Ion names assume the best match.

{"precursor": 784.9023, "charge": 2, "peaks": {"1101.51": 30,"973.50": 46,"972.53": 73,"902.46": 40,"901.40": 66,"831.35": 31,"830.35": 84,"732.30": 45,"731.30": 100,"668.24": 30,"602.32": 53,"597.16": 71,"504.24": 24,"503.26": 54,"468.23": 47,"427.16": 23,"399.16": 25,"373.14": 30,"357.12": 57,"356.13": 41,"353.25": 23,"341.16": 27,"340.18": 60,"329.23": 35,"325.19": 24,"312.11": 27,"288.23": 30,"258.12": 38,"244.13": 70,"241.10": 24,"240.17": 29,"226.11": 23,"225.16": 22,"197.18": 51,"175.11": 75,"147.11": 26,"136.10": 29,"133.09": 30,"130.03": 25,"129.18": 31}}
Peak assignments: [(175.11, "y1+ +R"), (288.23, "y2+ +L"), (503.26, "y4+ +SQ"), (602.32, "y5+ +V"), (731.30, "y6+ +E"), (830.35, "y7+ +V"), (901.40, "y8+ +A"), (972.53, "y9+ +A"), (1101.51, "y10+ +E"), (225.16, "b2+ +[Dehydrated]-EI"), (340.18, "b3+ +D"), (468.23, "b4+ +Q"), (597.16, "b5+ +E"), (668.24, "b6+ +A"), (399.16, "y3-NH3+"), (197.18, "a2+"), (312.11, "a3+"), (504.24, "y4+ isotope"), (732.30, "y6+ isotope"), (831.35, "y7+ isotope"), (902.46, "y8+ isotope"), (973.50, "y9+ isotope")]
Candidates: {"[Dehydrated]-EIDQEAAVEVSQLR": "99%"}
Modifications: dehydration on the N-terminus
Formula: C66H109N19O25
Mass error: +3.7 ppm
Share of listed intensity explained: 65%
Protein match: Cytochrome b-c1 complex subunit Rieske, mitochondrial (Uqcrfs1, Q9CR68)
Position in protein: 183-196
Taxon: Mus musculus
Order not fixed by the main ion series: E1-I2, S11-Q12

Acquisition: Species: Mus musculus. Experimental condition: material: spinal cord lysate; extract: SDS-PAGE gel slice, in-gel trypsin digest. Data acquired on Orbitrap Fusion Lumos. Fragment m/z values are accurate only to about 0.5.